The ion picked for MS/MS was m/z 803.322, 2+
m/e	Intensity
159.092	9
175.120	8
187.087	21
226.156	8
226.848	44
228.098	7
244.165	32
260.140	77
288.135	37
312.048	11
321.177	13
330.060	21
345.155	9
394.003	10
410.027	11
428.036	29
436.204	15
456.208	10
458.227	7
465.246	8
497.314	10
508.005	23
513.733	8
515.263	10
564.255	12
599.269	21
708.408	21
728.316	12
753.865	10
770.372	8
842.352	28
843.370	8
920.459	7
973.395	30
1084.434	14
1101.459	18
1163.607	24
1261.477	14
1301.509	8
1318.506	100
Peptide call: TWGC(+57.02)QMNEYDSSK - near certain
Modifications: carbamidomethylation on C4
Matched intensity: 51%
Cleavages seen: 9 of 12
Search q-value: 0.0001
Organism: Escherichia coli
Labelled peaks: 159.092 (W immonium); 260.140 (a2); 288.135 (b2); 321.177 (y3); 345.155 (b3); 436.204 (y4); 599.269 (y5); 728.316 (y6); 842.352 (y7); 973.395 (y8); 1084.434 (y9-NH3); 1101.459 (y9); 1261.477 (y10); 1318.506 (y11)

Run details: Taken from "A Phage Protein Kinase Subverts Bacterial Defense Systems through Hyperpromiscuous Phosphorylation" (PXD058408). Origin (species): Escherichia coli. The sample: material: cells. Protein digestion was performed with trypsin. Ions fragmented via HCD.